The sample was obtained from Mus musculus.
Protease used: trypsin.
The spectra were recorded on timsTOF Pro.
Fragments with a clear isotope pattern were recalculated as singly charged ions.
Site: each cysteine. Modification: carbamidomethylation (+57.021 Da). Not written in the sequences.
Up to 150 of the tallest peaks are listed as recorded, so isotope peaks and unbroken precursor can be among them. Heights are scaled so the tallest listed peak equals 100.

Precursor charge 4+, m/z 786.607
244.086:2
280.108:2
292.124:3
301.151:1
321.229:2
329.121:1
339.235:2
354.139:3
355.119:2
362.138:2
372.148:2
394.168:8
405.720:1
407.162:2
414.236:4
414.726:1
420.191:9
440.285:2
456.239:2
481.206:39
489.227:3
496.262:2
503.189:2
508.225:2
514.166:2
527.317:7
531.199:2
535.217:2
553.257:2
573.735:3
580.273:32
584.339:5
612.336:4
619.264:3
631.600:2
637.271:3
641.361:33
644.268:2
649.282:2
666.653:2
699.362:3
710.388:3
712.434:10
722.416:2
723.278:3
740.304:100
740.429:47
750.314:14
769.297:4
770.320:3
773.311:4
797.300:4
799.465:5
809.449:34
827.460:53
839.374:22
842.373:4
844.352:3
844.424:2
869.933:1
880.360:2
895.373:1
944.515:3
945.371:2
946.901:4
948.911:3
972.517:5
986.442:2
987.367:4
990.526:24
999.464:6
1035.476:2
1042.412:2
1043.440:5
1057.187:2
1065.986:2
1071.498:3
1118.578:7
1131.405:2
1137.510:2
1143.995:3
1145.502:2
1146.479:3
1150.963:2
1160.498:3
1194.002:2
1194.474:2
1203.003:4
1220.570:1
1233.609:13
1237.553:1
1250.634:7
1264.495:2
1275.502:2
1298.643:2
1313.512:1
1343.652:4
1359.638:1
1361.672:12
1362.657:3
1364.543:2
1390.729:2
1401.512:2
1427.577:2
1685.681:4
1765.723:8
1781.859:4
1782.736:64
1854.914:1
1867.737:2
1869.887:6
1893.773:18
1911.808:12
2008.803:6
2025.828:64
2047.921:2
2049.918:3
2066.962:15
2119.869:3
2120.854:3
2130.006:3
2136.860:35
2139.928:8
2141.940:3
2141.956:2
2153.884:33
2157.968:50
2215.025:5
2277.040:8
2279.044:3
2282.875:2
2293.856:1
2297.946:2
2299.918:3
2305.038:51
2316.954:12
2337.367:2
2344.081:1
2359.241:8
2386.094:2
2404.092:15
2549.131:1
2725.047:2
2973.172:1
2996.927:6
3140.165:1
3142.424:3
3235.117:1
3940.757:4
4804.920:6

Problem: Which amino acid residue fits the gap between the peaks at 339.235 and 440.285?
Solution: The two peaks differ by 101.050; this matches threonine (T), residue mass 101.048.

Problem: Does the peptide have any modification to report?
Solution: Nope.

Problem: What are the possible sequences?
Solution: KPITSGGVSYQDQPWHSECFVCVSCSK
Match confidence: 99%

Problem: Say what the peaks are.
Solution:
| m/z | ion |
|---|---|
| 740.304 | y6 |
| 1782.736 | y14 |
| 2025.828 | y16 |
| 827.460 | b9 |
| 2305.038 | b20 |
| 2157.968 | b19 |
| 740.429 | b8 |
| 481.206 | y4 |
| 2136.860 | y17-NH3 |
| 809.449 | b9-H2O |
| 641.361 | b7 |
| 2153.884 | y17 |
| 580.273 | y5 |
| 990.526 | b10 |
| 839.374 | y7 |
| 1893.773 | y15-NH3 |
| 2404.092 | b21 |
| 750.314 | y12++ |
| 1233.609 | b12 |
| 2316.954 | y18 |
| 1361.672 | b13 |
| 712.434 | a8 |
| 420.191 | y7++ |
| 2277.040 | a20 |
| 394.168 | y3 |
| 1765.723 | y14-NH3 |
| 2139.928 | b19-H2O |
| 1118.578 | b11 |
| 527.317 | b5 |
| 999.464 | b18++ |
| 2008.803 | y16-NH3 |
| 972.517 | b10-H2O |
| 799.465 | a9 |
| 584.339 | b6 |
| 797.300 | int PWHSEC |
| 1781.859 | b16 |
| 946.901 | y15-H2O++ |
| 1685.681 | y13 |
| 414.236 | b9++ |
| 1343.652 | b13-H2O |
| 637.271 | int PWHSE |
| 2299.918 | y18-NH3 |
| 573.735 | y9++ |
| 723.278 | y6-NH3 |
| 354.139 | int HSE |
| 1146.479 | y9 |
| 722.416 | b8-H2O |
| 339.235 | b3 |
| 372.148 | int QDQ |
| 986.442 | y8 |
| 321.229 | b3-H2O |
| 535.217 | int YQDQ |
| 2386.094 | b21-H2O |
| 440.285 | b4 |
| 1275.502 | y10 |
| 666.653 | b18+++ |
| 362.138 | y6-NH3++ |
| 301.151 | int SGGV |
| 405.720 | b9-NH3++ |

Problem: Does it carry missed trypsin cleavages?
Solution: None.

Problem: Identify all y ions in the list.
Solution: y3, y4, y5, y6, y7, y8, y9, y10, y12, y13, y14, y16, y17 and y18.